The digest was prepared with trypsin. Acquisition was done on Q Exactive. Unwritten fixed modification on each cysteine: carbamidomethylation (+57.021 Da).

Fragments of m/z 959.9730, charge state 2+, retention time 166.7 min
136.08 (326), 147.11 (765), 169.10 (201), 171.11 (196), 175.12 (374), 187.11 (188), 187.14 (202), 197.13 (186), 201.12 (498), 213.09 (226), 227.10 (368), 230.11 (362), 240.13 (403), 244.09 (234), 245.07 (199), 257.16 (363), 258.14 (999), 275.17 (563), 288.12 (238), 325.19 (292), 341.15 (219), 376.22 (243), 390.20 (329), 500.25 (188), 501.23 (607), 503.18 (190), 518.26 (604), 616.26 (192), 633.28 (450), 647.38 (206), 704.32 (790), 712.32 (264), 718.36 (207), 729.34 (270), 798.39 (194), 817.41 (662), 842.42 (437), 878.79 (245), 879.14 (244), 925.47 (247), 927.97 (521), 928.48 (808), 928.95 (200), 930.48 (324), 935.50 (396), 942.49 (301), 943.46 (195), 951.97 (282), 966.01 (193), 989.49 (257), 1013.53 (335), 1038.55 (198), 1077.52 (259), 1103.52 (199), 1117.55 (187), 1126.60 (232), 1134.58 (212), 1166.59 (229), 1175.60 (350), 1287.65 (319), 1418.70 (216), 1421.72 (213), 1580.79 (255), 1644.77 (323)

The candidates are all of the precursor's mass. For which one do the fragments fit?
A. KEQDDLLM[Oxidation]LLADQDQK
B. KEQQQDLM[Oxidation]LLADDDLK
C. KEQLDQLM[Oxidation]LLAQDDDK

A
Matched b and y ions per candidate: 16 for A, 2 for B and 2 for C.

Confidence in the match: near certain
Matched peaks:
y1: 147.11
y2: 275.17
y3: 390.20
y4: 518.26
y5: 633.28
y6: 704.32
y7: 817.41
y8: 930.48
y9: 1077.52
y12: 1418.70
b2: 258.14
b4: 501.23
b5: 616.26
b6: 729.34
b7: 842.42
b14: 1644.77
y2-H2O: 257.16
y4-H2O: 500.25
y9-CH4SO: 1013.53
y10-CH4SO: 1126.60
b2-H2O: 240.13
b6-NH3: 712.32
b8-CH4SO: 925.47
b9-CH4SO: 1038.55
precursor-CH4SO²⁺: 927.97
int QD: 244.09
precursor-CH4SO²⁺ 13C: 928.48